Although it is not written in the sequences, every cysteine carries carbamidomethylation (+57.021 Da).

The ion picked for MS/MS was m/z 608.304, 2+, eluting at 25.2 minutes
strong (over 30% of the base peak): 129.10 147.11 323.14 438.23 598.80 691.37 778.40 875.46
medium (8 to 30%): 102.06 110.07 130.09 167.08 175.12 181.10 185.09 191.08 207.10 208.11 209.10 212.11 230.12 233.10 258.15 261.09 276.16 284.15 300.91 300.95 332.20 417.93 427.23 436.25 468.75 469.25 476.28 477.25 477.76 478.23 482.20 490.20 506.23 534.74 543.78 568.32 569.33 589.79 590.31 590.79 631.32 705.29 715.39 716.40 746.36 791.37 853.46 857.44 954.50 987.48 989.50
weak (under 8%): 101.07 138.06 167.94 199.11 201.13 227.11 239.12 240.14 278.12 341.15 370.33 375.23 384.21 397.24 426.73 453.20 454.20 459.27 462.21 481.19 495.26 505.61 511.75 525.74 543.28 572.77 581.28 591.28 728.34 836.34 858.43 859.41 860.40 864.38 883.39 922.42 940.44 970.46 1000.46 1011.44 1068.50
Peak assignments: {"875.46": "y8", "323.14": "b3-18", "438.23": "y8(2+)", "147.11": "y1", "129.10": "y1-18", "778.40": "y7", "691.37": "y6", "276.16": "y2", "130.09": "y1-17", "209.10": "b2-18", "258.15": "y2-18", "989.50": "y9", "476.28": "y4", "543.78": "y10(2+)", "857.44": "y8-18", "102.06": "a1", "199.11": "a2", "375.23": "y3", "495.26": "y9(2+)", "341.15": "b3", "858.43": "y8-17", "227.11": "b2"}
Candidate: EPNPSTNTVEK
Confidence: 99%
Next best: none in contention
Molecular formula: C50H82N14O21 | From protein: Aldehyde-alcohol dehydrogenase (adhE, A0AAW9JXB7) | Species: Carnobacterium maltaromaticum | Precursor neutral mass: 1214.593 Da | Cleavage: one end was not made by the enzyme | Order taken from the database: T6-N7

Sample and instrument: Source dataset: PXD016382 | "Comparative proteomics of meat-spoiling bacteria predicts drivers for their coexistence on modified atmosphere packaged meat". Experimental condition: material: bacterial cells; medium: meat simulation medium; time: exponential growth phase. Digestion was done with trypsin. MS instrument: Q Exactive HF-X | fragmentation: HCD.